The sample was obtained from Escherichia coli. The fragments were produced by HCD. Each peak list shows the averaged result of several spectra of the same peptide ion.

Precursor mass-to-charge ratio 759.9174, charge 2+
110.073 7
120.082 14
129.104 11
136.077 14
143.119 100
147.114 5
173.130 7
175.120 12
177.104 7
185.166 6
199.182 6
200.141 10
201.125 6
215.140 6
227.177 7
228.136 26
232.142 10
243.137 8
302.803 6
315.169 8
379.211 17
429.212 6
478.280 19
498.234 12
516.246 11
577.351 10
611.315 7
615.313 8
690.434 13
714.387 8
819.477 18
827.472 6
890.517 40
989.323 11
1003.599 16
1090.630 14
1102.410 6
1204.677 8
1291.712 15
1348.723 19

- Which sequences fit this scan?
    (+57.02)-LGSNSLAELVVFGR (prob. 99%)

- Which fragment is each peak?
  175.120: y1 +R
232.142: y2 +G
379.211: y3 +F
478.280: y4 +V
577.351: y5 +V
690.434: y6 +L
819.477: y7 +E
890.517: y8 +A
1003.599: y9 +L
1090.630: y10 +S
1204.677: y11 +N
1291.712: y12 +S
1348.723: y13 +G
228.136: b2 +(+57.02)-LG
315.169: b3 +S
429.212: b4 +N
516.246: b5 +S
498.234: b5-H2O
611.315: b6-H2O
143.119: a1
200.141: a2
173.130: int(SL-CO)
201.125: int(SL)
215.140: int(EL-CO)
243.137: int(EL)
120.082: immonium F

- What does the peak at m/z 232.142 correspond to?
  Ion y2 is the peak at m/z 232.142: the last 2 residues (GR), charge 1+.

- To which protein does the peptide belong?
  Fumarate reductase flavoprotein subunit (frdA, P00363), residues 392 to 405.